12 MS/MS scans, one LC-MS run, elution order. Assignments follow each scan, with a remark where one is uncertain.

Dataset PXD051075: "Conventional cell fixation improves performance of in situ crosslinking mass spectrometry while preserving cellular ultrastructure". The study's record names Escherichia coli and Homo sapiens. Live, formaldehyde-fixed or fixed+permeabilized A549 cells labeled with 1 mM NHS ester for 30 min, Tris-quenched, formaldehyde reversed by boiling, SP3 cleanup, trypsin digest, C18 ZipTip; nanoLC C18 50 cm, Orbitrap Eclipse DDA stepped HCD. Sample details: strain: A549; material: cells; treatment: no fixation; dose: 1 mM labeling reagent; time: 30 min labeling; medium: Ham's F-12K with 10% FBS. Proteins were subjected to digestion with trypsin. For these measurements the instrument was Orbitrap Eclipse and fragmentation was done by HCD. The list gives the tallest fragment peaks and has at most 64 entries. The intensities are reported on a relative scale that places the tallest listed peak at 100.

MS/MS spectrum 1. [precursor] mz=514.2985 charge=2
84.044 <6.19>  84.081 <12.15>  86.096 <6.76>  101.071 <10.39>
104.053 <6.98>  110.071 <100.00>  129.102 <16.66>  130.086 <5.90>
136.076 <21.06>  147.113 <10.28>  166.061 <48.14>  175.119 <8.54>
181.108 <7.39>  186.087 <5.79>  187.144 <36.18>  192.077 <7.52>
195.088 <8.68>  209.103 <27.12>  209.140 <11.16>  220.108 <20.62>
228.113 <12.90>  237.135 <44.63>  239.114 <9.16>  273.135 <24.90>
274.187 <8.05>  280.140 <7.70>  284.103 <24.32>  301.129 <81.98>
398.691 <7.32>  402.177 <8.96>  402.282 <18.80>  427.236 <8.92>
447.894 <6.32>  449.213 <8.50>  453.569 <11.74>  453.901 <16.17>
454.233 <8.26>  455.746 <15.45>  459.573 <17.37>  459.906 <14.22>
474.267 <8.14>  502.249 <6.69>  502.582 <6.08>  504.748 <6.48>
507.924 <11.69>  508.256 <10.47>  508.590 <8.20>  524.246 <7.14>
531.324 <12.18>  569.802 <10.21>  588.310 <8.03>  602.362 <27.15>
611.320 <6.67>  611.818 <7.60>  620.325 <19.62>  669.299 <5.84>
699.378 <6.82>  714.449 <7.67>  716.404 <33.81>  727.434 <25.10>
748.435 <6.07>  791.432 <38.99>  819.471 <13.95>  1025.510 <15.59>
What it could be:
1. GAGQAK(+56.03)QK(+56.03)K: 35%
Marked peaks:
- y1-H2O, 129.102
- K-NH3 immonium, 84.081
- a2, 101.071
- y1, 147.113
- y5, 714.449
- Q-NH3 immonium, 84.044
- y1-NH3, 130.086
- b3, 186.087

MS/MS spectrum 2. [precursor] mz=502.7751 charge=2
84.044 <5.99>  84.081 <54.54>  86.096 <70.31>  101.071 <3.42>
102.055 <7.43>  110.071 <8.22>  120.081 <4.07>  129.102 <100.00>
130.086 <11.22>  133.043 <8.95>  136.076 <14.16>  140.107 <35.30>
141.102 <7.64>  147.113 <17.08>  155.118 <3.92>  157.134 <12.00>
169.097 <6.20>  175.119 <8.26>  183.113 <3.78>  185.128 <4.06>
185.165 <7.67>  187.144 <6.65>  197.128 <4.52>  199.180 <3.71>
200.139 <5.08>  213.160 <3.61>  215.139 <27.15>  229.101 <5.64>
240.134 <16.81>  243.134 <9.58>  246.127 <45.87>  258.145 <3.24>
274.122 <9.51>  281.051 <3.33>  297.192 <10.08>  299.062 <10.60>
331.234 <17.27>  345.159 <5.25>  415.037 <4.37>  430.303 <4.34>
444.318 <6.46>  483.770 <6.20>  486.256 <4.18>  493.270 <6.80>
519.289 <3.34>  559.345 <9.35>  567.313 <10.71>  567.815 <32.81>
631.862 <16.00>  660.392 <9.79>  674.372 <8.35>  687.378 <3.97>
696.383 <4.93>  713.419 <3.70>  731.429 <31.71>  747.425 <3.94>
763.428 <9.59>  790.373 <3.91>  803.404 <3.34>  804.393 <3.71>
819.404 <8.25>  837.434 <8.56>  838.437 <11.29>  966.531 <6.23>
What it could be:
1. C(+57.02)LATEK(+56.03)VK: 90%
Theoretical neutral mass: 1003.5372 Da
Marked peaks:
- y1-H2O, 129.102
- L/I immonium, 86.096
- K-NH3 immonium, 84.081
- a2, 246.127
- y6, 731.429
- y1, 147.113
- y1-NH3, 130.086
- y5, 660.392
- b2, 274.122
- y4, 559.345
- a1, 133.043
- E immonium, 102.055
- E-H2O immonium, 84.044
- b3, 345.159
- y3, 430.303
- int ATEK(+56.03), 486.256
- y6-H2O, 713.419

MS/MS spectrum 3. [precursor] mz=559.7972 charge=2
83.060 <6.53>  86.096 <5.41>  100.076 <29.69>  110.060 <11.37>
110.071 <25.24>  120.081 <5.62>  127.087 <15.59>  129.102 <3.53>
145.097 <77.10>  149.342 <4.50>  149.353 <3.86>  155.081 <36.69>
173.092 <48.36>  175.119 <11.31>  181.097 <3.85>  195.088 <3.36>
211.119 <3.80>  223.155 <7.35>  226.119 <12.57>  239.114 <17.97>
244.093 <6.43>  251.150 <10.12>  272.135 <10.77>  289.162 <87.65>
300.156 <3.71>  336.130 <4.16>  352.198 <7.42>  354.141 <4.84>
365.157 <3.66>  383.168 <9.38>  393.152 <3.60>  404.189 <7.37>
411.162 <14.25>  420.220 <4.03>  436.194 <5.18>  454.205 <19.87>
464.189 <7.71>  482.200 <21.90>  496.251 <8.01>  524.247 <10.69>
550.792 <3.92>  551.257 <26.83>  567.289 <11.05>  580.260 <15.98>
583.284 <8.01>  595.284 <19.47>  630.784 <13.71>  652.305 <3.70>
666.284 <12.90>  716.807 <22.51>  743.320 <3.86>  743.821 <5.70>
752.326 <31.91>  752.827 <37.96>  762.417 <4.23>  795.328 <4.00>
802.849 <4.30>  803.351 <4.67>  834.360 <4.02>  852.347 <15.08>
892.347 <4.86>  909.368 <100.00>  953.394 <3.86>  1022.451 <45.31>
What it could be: no confident match

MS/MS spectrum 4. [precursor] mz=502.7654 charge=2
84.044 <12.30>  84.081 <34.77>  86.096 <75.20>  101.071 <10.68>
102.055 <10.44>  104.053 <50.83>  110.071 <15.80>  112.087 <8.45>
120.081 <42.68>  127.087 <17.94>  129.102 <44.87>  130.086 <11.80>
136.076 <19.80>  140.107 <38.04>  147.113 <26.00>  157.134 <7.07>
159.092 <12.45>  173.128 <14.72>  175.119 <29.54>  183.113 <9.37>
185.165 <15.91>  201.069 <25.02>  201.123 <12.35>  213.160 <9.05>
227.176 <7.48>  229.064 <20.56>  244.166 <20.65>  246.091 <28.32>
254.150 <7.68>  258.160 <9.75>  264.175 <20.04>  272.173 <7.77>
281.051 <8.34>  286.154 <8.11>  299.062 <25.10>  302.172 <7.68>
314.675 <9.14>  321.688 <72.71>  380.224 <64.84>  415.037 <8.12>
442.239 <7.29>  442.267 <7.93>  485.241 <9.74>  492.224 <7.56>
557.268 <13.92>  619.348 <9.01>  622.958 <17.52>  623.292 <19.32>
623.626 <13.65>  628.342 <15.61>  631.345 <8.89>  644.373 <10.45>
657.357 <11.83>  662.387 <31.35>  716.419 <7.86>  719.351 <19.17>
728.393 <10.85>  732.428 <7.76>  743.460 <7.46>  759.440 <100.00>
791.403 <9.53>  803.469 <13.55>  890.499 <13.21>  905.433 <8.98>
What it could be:
1. MNPPK(+56.03)FSK: 40%
Marked peaks:
- y6, 759.440
- y6^2, 380.224
- M immonium, 104.053
- y1-H2O, 129.102
- F immonium, 120.081
- K-NH3 immonium, 84.081
- y5, 662.387
- b2, 246.091
- y1, 147.113
- b2-NH3, 229.064
- y1-NH3, 130.086
- y5-H2O, 644.373

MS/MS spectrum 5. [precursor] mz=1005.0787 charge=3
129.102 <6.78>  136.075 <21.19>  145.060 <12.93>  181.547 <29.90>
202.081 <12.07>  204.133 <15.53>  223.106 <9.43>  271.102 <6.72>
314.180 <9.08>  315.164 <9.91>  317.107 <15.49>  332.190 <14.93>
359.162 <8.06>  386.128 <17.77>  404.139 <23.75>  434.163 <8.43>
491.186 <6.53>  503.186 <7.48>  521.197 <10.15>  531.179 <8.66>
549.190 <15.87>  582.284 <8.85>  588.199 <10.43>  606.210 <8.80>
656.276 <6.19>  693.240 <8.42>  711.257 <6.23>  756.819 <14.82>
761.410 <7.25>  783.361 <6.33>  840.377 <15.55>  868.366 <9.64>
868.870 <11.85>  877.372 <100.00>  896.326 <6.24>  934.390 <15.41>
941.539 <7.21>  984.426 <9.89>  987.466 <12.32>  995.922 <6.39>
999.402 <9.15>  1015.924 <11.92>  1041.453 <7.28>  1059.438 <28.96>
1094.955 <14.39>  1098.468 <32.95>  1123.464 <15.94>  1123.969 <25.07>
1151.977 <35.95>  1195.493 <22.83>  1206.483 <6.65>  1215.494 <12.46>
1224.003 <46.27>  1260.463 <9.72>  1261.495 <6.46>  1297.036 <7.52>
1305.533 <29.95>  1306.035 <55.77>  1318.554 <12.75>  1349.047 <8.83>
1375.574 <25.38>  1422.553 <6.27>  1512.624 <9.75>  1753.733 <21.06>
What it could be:
1. SGGN(+0.98)SYGSGGASYNPGSHGGYGGGSGGGSSYQGK: 98%
Theoretical neutral mass: 3012.2143 Da
Marked peaks:
- y20^2, 877.372
- y29^2 M+1, 1306.035
- y28^2, 1224.003
- y26^2, 1151.977
- y13, 1098.468
- y29^2, 1305.533
- y23^2, 1059.438
- y16, 1375.574
- y25^2 M+1, 1123.969
- b5, 404.139
- y27^2, 1195.493
- Y immonium, 136.075
- y20, 1753.733
- b5-H2O, 386.128
- y25^2, 1123.464
- b6-H2O, 549.190
- y9, 840.377
- y2, 204.133
- b4, 317.107
- y21^2, 934.390
- y3, 332.190
- y17^2, 756.819
- y24^2, 1094.955
- b2, 145.060
- y15, 1318.554
- y28-NH3^2, 1215.494
- b3, 202.081
- y22^2, 1015.924
- y20-H2O^2 M+1, 868.870
- y3-NH3, 315.164
- y11, 984.426
- y17, 1512.624
- b14, 1260.463
- y20-H2O^2, 868.366
- precursor-NH3^3, 999.402
- y3-H2O, 314.180
- y5, 582.284
- y30^2, 1349.047
- b7-H2O, 606.210
- b8-H2O, 693.240
- y29-NH3^2, 1297.036
- y12, 1041.453
- y1-H2O, 129.102
- y8, 783.361
- b11, 896.326
- b8, 711.257

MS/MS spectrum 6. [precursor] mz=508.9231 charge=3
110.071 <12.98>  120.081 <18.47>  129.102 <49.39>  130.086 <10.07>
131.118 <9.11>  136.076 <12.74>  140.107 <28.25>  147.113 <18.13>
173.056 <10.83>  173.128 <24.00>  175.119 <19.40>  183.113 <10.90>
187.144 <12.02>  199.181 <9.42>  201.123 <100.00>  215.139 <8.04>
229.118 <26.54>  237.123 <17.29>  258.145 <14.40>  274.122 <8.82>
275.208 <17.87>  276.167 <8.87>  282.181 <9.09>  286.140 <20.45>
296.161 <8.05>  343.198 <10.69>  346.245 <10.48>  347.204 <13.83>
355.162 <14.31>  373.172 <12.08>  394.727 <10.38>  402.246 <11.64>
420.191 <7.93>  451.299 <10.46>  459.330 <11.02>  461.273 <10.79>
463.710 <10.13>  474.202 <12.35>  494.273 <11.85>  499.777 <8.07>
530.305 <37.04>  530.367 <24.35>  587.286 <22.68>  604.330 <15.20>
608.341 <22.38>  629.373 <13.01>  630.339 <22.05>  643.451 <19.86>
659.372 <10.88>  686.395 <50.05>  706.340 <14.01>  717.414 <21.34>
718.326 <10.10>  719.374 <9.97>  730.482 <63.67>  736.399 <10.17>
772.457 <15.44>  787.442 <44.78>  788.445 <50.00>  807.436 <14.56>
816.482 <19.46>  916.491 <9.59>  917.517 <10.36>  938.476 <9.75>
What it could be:
1. LC(+57.02)EK(+56.03)MAQFDAKK: 85%
Theoretical neutral mass: 1523.7476 Da
Marked peaks:
- y1-H2O, 129.102
- b4, 587.286
- y5, 608.341
- F immonium, 120.081
- y1, 147.113
- y2, 275.208
- y7, 807.436
- y11^2, 706.340
- y4, 461.273
- y3, 346.245
- y6, 736.399
- b5, 718.326
- y1-NH3, 130.086
- y6-NH3, 719.374
- y8, 938.476
- b2, 274.122
- y5-NH3^2, 296.161

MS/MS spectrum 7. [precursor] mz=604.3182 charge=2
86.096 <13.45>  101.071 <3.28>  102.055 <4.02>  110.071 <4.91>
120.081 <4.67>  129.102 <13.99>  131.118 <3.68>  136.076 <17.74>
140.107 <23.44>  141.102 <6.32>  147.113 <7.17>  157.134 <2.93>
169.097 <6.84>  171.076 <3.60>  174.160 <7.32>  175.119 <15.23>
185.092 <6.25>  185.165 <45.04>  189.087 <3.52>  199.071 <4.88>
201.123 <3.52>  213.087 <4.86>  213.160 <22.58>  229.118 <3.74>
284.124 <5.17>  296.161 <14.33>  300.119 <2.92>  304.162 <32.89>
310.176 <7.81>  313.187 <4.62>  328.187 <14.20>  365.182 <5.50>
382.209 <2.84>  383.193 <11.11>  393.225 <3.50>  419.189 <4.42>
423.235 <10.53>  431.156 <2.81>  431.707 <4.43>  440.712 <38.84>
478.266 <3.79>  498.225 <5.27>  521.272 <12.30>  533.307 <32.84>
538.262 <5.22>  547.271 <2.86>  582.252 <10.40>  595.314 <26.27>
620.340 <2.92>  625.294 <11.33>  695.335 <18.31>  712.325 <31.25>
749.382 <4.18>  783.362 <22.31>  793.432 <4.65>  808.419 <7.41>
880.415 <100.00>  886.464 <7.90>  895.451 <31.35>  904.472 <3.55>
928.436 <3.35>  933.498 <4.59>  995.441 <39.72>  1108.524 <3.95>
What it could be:
1. QK(+56.03)SILYDER: 70%
Marked peaks:
- y2, 304.162
- y7, 895.451
- precursor-H2O^2, 595.314
- y5, 695.335
- Y immonium, 136.076
- y1, 175.119
- b2-NH3, 296.161
- L/I immonium, 86.096
- b3-NH3, 383.193
- y4, 582.252
- b7-H2O, 886.464
- y6, 808.419
- b2, 313.187
- y3, 419.189
- E immonium, 102.055
- b7, 904.472
- a1, 101.071
- b3-H2O, 382.209

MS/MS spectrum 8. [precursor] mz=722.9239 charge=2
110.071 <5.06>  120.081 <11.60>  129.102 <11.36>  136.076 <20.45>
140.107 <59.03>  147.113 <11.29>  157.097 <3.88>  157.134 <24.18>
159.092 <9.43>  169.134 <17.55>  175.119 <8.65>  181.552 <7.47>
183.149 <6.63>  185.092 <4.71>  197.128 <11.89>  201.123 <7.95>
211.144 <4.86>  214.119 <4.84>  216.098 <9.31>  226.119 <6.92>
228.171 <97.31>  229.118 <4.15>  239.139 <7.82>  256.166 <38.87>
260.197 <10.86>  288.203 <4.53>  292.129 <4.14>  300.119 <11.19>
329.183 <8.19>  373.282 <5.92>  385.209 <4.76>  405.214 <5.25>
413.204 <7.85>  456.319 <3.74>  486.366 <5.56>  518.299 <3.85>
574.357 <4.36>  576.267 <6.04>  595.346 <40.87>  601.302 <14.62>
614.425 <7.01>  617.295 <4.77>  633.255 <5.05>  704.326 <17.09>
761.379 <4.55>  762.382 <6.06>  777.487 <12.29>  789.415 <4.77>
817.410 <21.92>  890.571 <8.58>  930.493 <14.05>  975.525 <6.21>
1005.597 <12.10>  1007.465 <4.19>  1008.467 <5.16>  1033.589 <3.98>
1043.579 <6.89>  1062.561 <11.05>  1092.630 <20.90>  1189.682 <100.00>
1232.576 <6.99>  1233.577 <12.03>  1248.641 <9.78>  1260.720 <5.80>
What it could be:
1. K(+56.03)APSDLYQIILK: 90%
Theoretical neutral mass: 1443.8337 Da
Marked peaks:
- y10, 1189.682
- a2, 228.171
- y10^2, 595.346
- b2, 256.166
- a1, 157.134
- y9, 1092.630
- Y immonium, 136.076
- int PSDLYQ, 704.326
- y6, 777.487
- y8, 1005.597
- y1-H2O, 129.102
- y1, 147.113
- int PSD, 300.119
- y2, 260.197
- y7, 890.571
- int DL-CO, 201.123
- int PSDL, 413.204
- b2-NH3, 239.139
- y5, 614.425
- int PSDLY, 576.267
- y3, 373.282
- y11, 1260.720
- y4, 486.366
- int LYQ, 405.214
- int PS, 185.092
- int DL, 229.118
- int YQ, 292.129
- int PS-CO, 157.097
- int LYQI, 518.299

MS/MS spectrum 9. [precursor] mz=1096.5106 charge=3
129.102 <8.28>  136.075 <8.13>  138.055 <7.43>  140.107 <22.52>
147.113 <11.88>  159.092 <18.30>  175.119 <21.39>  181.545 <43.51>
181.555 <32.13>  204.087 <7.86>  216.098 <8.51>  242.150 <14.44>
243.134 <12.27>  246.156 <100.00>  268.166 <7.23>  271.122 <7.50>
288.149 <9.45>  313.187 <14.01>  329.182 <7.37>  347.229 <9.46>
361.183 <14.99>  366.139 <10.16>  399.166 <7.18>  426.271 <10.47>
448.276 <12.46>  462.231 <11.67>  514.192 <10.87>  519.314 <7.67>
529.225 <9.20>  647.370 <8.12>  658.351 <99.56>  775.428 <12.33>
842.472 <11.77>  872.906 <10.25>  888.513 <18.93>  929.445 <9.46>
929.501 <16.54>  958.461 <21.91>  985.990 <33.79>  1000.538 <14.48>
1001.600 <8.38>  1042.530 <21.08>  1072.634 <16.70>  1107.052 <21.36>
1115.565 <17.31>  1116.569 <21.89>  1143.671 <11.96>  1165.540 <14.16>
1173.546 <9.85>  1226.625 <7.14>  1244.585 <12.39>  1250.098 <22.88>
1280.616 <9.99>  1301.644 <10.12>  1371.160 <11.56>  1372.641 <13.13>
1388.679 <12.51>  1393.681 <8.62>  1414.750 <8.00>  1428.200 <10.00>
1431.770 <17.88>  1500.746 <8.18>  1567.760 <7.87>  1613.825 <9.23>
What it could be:
1. ALGALVDSC(+57.02)APGLC(+57.02)PDWDSWDASK(+58.01)PVTNAR: 35%
Marked peaks:
- y2, 246.156
- b10, 958.461
- y10, 1116.569
- y1, 175.119
- W immonium, 159.092
- b3, 242.150
- b4, 313.187
- y12-NH3, 1372.641
- int PDWD, 514.192
- b5, 426.271
- int PGL, 268.166
- int PDW, 399.166

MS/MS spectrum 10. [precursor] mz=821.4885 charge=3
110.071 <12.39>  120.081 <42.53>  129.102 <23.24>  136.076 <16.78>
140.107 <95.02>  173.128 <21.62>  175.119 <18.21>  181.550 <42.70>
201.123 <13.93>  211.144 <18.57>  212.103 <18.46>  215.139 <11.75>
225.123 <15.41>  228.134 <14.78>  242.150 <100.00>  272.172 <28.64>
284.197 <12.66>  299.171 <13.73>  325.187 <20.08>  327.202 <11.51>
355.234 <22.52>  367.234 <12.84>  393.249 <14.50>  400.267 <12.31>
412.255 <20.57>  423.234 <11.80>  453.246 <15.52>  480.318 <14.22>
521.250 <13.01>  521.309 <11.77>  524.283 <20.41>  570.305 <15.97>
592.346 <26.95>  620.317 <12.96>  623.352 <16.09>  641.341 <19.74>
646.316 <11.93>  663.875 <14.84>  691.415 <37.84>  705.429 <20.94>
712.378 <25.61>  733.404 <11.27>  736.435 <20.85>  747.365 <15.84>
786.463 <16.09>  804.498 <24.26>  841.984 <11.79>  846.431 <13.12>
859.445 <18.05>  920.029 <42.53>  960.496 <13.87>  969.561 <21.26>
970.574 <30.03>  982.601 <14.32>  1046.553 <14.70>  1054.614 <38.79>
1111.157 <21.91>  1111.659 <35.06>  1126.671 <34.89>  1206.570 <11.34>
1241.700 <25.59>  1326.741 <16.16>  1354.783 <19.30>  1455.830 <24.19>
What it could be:
1. GK(+56.03)LGLVGVNLTLDGVK(+56.03)SWLKPR: 90%
Theoretical neutral mass: 2461.4421 Da
Marked peaks:
- b2, 242.150
- y16^2, 920.029
- y19^2, 1054.614
- y20^2 M+1, 1111.659
- y9, 1126.671
- y7, 970.574
- y2, 272.172
- y10, 1241.700
- y12, 1455.830
- b3, 355.234
- y20^2, 1111.157
- y17^2, 969.561
- b4, 412.255
- y11, 1354.783
- y1, 175.119
- y6, 786.463
- b2-NH3, 225.123
- int LGL, 284.197
- y3, 400.267
- y14^2, 841.984
- int VNL, 327.202

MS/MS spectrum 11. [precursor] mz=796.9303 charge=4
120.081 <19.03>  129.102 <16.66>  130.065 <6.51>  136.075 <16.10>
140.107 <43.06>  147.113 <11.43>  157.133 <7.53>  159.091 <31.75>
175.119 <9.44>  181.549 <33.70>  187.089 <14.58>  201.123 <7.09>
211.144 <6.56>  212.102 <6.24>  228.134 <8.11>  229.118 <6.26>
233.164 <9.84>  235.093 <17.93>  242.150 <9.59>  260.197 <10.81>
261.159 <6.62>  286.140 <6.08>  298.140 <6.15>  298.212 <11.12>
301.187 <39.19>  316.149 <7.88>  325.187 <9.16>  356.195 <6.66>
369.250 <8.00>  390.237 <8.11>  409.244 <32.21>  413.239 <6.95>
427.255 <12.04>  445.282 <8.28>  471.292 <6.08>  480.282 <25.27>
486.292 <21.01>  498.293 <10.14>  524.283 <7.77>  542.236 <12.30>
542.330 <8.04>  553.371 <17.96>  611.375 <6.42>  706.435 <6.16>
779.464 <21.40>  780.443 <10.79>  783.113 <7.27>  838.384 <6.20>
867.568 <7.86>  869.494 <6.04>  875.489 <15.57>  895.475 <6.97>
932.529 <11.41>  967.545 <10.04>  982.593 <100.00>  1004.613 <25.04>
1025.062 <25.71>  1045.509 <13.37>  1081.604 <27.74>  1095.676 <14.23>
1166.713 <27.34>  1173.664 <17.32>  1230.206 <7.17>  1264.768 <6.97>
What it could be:
1. MMDSLFLK(+56.03)LDALSNFHFIPKPPVPEIK as its M+1 isotope: 90%
Theoretical neutral mass: 3182.6912 Da
Marked peaks:
- y19^2, 1081.604
- y18^2, 1025.062
- y9, 1004.613
- y7, 779.464
- y4, 486.292
- F immonium, 120.081
- a2, 235.093
- y20^2, 1173.664
- y1-H2O, 129.102
- y15^2, 875.489
- y1, 147.113
- y2, 260.197
- y17^2, 967.545
- y8-H2O^2, 445.282
- y7^2, 390.237
- int DSL, 316.149
- y21^2, 1230.206
- y11, 1264.768
- int K(+56.03)LD, 413.239
- b7, 838.384
- int DSL-H2O, 298.140
- y22^3, 869.494

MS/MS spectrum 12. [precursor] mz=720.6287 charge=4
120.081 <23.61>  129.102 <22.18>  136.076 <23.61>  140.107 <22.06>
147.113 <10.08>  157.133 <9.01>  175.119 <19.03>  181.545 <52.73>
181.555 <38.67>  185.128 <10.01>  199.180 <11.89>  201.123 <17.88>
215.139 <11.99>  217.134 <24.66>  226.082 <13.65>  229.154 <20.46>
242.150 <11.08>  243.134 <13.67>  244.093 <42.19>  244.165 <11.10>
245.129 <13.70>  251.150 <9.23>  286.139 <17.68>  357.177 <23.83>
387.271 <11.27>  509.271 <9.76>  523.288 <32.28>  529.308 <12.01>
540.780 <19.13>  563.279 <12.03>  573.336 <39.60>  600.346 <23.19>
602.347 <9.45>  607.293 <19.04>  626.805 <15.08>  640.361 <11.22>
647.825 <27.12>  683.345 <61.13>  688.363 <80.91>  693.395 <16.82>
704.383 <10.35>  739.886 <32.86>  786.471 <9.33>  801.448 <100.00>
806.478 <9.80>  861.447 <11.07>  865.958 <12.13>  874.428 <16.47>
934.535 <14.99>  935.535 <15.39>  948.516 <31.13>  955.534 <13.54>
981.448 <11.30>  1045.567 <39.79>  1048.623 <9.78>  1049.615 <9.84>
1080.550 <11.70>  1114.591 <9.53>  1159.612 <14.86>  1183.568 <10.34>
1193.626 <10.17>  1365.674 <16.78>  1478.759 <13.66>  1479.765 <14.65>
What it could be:
1. LGDPAEYAHLVQAIIENPFLN(+0.98)GEVIR: 90%
Theoretical neutral mass: 2878.4865 Da
Marked peaks:
- y7, 801.448
- y6, 688.363
- b13^2, 683.345
- int EN, 244.093
- y9, 1045.567
- y5, 573.336
- b14^2, 739.886
- y9^2, 523.288
- y8, 948.516
- b12^2, 647.825
- int PF-CO, 217.134
- int IEN, 357.177
- F immonium, 120.081
- Y immonium, 136.076
- y1, 175.119
- b3, 286.139
- b13, 1365.674
- y10, 1159.612
- b14 M+1, 1479.765
- int PF, 245.129
- int IE, 243.134
- b14, 1478.759
- int EN-H2O, 226.082
- int IE-CO, 215.139
- y3, 387.271
- int AI, 185.128
- int HL, 251.150
- int AI-CO, 157.133